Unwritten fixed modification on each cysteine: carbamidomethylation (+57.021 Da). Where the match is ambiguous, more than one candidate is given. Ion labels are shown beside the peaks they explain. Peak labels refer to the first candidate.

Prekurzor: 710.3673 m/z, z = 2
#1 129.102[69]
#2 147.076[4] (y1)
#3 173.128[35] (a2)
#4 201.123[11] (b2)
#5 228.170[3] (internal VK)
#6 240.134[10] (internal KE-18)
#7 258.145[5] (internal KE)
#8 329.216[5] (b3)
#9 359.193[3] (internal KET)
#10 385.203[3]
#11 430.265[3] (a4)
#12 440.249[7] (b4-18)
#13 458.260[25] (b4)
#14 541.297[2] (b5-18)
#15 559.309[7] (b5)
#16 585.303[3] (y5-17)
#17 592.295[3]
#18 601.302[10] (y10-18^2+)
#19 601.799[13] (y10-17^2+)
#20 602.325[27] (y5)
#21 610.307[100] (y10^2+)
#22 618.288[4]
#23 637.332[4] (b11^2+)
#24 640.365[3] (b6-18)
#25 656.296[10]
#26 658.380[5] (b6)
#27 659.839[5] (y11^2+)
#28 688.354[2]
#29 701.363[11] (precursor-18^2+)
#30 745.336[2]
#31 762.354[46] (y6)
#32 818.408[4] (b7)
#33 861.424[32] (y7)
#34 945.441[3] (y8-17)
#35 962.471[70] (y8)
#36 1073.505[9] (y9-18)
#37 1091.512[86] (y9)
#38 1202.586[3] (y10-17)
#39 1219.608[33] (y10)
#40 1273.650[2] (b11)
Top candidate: TVKETVCPRTTQ - very strong, 99%
Modifications: only the fixed ones
Elemental formula: C58H102N18O21S
Precursor mass error: +0.9 ppm
Share of listed intensity explained: 86%
Protein match: Cathelicidin antimicrobial peptide (CAMP, P49913)
Location: 80-91
Neutral mass: 1418.720 Da
Order not fixed by the main ion series: P8-T11

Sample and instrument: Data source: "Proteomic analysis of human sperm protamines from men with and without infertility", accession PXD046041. The sample was prepared from Homo sapiens. Sample conditions: material: sperm; extract: acid-extracted protamines, gel bands of protamine 1 and 2. Proteins were subjected to digestion with chymotrypsin. The data come from Orbitrap Fusion Lumos.